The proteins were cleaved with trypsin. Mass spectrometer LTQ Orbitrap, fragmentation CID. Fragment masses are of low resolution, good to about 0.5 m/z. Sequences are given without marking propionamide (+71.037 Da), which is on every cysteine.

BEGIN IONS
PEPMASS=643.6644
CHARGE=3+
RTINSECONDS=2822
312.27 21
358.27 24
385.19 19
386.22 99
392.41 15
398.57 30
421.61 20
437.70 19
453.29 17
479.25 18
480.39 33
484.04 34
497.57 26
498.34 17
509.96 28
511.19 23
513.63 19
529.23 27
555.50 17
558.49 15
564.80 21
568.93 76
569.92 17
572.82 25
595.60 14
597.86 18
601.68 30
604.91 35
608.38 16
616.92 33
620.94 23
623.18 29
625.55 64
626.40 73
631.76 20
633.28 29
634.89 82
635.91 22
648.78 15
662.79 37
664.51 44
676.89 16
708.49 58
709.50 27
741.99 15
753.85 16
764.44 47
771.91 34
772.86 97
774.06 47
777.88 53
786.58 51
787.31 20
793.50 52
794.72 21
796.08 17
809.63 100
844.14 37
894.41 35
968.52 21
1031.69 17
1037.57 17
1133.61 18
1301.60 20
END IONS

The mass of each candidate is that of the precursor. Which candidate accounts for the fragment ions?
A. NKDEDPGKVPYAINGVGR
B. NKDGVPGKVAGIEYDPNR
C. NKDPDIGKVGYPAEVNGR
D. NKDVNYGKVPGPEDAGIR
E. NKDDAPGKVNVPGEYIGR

NKDGVPGKVAGIEYDPNR, candidate B. Matching b and y ions: 4 for A, 16 for B, 8 for C, 8 for D and 4 for E.

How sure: confident, 99%
Fragment annotation: 386.22 (y3), 772.86 (b15 2+), 568.93 (b12 2+), 708.49 (y13 2+), 793.50 (y6), 786.58 (y15 2+), 664.51 (y5), 844.14 (y16 2+), 484.04 (b10 2+), 358.27 (b3), 421.61 (y11 3+), 631.76 (y11 2+), 1133.61 (y10)